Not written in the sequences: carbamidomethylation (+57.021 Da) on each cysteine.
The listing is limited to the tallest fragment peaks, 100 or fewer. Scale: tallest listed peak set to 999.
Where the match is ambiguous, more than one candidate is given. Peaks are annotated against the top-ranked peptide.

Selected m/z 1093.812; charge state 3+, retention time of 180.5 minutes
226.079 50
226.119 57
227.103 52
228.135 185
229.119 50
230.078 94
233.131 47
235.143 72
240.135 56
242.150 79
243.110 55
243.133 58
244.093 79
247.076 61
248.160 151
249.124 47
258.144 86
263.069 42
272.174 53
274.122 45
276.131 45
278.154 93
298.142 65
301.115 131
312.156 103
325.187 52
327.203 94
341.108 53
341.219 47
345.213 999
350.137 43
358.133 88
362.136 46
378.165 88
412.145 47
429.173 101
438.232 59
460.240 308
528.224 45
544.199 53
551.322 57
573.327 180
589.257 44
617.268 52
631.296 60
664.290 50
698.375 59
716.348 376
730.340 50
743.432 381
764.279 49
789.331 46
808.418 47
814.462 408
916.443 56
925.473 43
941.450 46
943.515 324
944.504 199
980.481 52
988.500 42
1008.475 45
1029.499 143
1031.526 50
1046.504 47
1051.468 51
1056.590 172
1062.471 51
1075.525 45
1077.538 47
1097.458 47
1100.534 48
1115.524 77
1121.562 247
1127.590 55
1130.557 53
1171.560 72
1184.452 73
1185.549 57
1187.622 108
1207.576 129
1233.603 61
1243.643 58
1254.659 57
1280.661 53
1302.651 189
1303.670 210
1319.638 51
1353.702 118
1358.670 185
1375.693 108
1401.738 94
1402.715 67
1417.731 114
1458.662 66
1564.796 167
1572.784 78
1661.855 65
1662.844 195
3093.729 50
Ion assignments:
ion	m/z
y2	248.16
y3	345.21
y4	460.24
y5	573.33
y7	743.43
y8	814.46
y9	943.52
y10	1056.59
y11	1187.62
y12	1302.65
y13	1401.74
y14	1564.80
y21 2+	1171.56
y3-H2O	327.20
internal AGI	242.15
internal NDA	301.12
internal YDA	350.14
internal QND	358.13
internal YVD	378.17
internal DAQN	429.17
Best candidate: VMGM[Oxidation]GQNM[Oxidation]GYDAQNDAYVDMIEAGIIDPTK
Match probability: 0.35
Lower-ranked matches: VM[Oxidation]GMGQNM[Oxidation]GYDAQNDAYVDMIEAGIIDPTK - 0.30; VM[Oxidation]GM[Oxidation]GQNMGYDAQNDAYVDMIEAGIIDPTK - 0.25

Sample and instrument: This sample is of Schistosoma mansoni origin. The study maps the proteins of the esophagus and gut of adult Schistosoma mansoni to find vaccine candidates targeted by protective immunity. Dissected esophageal fragments and male heads were compared by shotgun proteomics with the posterior third of the male body, used as a reference proteome for relative quantification. Experimental condition: material: male head; time: adult, 45 days after mouse infection; sex: male. Digestion of the proteins employed trypsin.